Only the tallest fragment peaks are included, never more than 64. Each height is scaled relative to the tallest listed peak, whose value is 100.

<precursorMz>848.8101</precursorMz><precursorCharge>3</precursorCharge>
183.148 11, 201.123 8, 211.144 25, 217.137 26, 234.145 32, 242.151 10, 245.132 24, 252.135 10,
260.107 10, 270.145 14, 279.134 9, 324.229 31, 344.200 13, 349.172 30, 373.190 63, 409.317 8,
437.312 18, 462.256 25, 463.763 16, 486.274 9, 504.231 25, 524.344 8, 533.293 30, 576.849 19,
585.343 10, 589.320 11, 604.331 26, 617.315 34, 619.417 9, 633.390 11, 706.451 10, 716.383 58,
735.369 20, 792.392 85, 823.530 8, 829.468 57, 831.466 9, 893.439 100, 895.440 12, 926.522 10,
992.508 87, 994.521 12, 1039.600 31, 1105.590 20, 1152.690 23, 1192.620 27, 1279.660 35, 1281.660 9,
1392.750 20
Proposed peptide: MLQMLVLPLIISSLVTGMAALDSK
Est. probability: 99%
Mods: none; Calculated monoisotopic mass: 2543.4141 Da; Precursor mass error: -2.2 ppm; Matched intensity: 86%; Protein's organism: Mus musculus; Neutral mass: 2543.408 Da; Order taken from the database: M1-L2, S23-K24
Assigned peaks: y2 = 234.145, y3 = 349.172, y4 = 462.256, y5 = 533.293, y6 = 604.331, y7 = 735.369, y8 = 792.392, y9 = 893.439, y10 = 992.508, y11 = 1105.590, y12 = 1192.620, y13 = 1279.660, y14 = 1392.750, b2 = 245.132, b3 = 373.190, b4 = 504.231, b5 = 617.315, b6 = 716.383, b7 = 829.468, b8 = 926.522, b9 = 1039.600, b10 = 1152.690, a2 = 217.137, a5 = 589.320, LP-CO internal = 183.148, IS internal = 201.123, LP internal = 211.144, LQ internal = 242.151, QM internal = 260.107, LPL internal = 324.229, MLV internal = 344.200, LPLI internal = 437.312, LQML internal = 486.274, PLIIS internal = 524.344

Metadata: The origin of the sample is Mus musculus. Sample conditions: material: brain. The protein sample was treated with trypsin for digestion. Acquired on Q Exactive.